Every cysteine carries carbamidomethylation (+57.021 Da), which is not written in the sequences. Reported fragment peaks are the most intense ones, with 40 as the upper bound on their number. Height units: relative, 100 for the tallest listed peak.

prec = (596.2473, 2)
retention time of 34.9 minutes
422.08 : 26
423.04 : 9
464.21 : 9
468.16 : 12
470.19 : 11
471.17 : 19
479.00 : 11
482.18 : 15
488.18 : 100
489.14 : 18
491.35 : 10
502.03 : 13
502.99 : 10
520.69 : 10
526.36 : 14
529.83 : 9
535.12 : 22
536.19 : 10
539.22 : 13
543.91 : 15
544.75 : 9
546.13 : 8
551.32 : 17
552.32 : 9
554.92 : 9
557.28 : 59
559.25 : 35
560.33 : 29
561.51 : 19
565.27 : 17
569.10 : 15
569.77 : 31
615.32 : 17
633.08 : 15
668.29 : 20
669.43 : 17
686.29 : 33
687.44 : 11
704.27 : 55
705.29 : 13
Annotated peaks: 488.18 y5, 489.14 y5 13C, 559.25 y6, 686.29 b8-H2O, 704.27 b8, 705.29 b8 13C
Ranking:
- DGSSTGQAPGNNS	0.90
Modified residues: none
Formula: C44H70N16O23
Share of listed intensity explained: 32%
Bonds covered: 2 of 12
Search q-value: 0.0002
Taxon: Schizosaccharomyces pombe
Neutral mass: 1190.480 Da
Order not shown by the fragments: D1-Q7, P9-S13

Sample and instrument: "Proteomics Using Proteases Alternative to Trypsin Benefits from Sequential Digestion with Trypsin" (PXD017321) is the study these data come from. The sample was taken from Schizosaccharomyces pombe OY26. The sample: strain: oy26; material: whole cell lysate; extract: in-gel digest with AspN. Digestion protease: Asp-N. The measurements used LTQ Orbitrap Elite as the mass spectrometer and CID for fragmentation. Fragment masses are of low resolution, good to about 0.5 m/z.